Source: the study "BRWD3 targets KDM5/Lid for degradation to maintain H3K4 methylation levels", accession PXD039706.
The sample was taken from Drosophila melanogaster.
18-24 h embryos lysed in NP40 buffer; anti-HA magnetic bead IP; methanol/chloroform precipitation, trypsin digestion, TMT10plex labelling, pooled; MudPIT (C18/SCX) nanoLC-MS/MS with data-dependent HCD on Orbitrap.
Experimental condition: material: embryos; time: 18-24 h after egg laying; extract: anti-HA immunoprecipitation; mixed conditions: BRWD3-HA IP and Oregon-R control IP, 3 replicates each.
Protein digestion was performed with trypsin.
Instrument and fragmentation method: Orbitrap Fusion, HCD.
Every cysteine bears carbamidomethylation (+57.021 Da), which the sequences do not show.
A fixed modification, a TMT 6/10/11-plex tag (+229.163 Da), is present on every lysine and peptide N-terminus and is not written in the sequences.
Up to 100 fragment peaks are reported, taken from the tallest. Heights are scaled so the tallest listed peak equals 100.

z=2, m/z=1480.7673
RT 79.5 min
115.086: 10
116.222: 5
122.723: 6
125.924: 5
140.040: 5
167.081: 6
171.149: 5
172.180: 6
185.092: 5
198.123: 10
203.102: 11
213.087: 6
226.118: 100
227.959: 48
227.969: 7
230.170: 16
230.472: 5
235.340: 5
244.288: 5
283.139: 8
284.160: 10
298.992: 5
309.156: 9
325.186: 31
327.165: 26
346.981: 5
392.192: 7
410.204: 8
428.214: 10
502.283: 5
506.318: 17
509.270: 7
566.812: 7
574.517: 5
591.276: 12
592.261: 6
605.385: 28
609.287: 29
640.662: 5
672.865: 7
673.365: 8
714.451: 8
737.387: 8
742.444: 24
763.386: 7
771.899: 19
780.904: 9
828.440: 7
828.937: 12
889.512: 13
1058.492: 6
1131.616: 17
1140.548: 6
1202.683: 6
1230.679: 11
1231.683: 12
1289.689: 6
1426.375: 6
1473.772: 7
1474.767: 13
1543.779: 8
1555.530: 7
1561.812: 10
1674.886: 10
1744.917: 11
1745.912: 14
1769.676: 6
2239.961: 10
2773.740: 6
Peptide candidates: {"LYVHFNQVNESLAPQVPSVPQTTY": "good, 90%"}
Modifications: only the fixed ones; Calculated monoisotopic mass: 2959.5283 Da; Precursor error: -2.8 ppm; Share of listed intensity explained: 44%; Backbone bonds with an ion: 9 of 23; Protein's organism: Drosophila melanogaster; Measured neutral mass: 2959.520 Da
Labelled peaks: 230.170 [cleaved tag] | 284.160 [int(VPS)] | 309.156 [int(PQT-H2O)] | 325.186 [int(PQV)] | 327.165 [int(PQT)] | 428.214 [int(PQTT)] | 506.318 [b(2)] | 509.270 [int(PQVPS)] | 591.276 [y(5)-H2O] | 592.261 [y(5)-NH3] | 605.385 [b(3)] | 609.287 [y(5)] | 714.451 [a(4)] | 742.444 [b(4)] | 828.440 [b(12)-H2O²⁺] | 828.937 [b(12)-NH3²⁺] | 889.512 [b(5)] | 1131.616 [b(7)] | 1202.683 [a(8)] | 1230.679 [b(8)] | 1231.683 [b(8)+i] | 1473.772 [b(10)] | 1543.779 [b(11)-NH3] | 1744.917 [b(13)] | 1745.912 [b(13)+i]